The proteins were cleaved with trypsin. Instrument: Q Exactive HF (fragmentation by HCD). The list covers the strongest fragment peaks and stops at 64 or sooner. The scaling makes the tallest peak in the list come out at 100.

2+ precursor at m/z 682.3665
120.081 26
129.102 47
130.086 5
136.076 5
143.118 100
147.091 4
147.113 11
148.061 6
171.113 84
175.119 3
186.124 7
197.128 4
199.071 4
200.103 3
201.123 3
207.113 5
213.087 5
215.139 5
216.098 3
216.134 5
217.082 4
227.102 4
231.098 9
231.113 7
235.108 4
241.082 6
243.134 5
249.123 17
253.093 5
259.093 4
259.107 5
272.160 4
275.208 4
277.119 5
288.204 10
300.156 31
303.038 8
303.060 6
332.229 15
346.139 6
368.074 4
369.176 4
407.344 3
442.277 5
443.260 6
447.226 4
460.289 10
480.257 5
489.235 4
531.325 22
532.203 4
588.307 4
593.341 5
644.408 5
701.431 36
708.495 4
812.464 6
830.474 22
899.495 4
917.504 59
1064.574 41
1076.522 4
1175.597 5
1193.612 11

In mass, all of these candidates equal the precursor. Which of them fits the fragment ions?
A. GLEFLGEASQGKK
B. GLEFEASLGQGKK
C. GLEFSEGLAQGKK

Answer C: GLEFSEGLAQGKK. Ion matches (b and y): 10 for A, 10 for B and 14 for C.

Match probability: 99%
Assignments:
120.081 Imm-F
129.102 y1-H2O
130.086 y1-NH3
143.118 a2
147.113 y1
171.113 b2
186.124 internal-GK
199.071 internal-SE-H2O
200.103 internal-AQ
207.113 internal-FS-CO
215.139 internal-LE-CO
217.082 internal-SE
235.108 internal-FS
243.134 internal-LE
249.123 internal-EF-CO
259.107 internal-EF-H2O
272.160 a3
275.208 y2
277.119 internal-EF
300.156 b3
332.229 y3
442.277 y4-H2O
443.260 y4-NH3
447.226 b4
460.289 y4
531.325 y5
588.307 y11-H2O^2+
644.408 y6
701.431 y7
812.464 y8-H2O
830.474 y8
899.495 y9-H2O
917.504 y9
1064.574 y10
1175.597 y11-H2O
1193.612 y11